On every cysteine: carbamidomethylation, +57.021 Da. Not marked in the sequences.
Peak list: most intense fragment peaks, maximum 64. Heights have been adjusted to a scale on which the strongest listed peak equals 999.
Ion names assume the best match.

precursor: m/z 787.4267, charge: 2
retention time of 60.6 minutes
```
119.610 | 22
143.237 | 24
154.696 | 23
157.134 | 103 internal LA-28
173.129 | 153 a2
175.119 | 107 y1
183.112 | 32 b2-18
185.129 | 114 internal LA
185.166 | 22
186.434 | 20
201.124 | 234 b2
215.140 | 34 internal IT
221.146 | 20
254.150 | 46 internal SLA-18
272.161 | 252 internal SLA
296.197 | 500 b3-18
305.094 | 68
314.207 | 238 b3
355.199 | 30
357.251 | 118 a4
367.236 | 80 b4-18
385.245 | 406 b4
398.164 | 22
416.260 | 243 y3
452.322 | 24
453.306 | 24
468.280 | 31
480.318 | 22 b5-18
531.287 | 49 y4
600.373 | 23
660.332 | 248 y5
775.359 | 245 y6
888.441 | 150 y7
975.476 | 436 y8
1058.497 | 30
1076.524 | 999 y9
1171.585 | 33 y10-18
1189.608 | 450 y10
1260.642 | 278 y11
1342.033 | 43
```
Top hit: LSLAITSLDEDLQR, 0.99
Molecular formula: C67H116N18O25
Matched intensity: 93%
Backbone bonds with an ion: 11 of 13
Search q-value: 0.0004

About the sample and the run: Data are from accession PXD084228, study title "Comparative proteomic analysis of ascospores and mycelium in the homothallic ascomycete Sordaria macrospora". Sampled organism(s): Sordaria macrospora. Experimental condition: genotype: wild type; medium: SWG medium. The proteins underwent trypsin digestion. MS/MS on Q Exactive HF, fragmentation by HCD.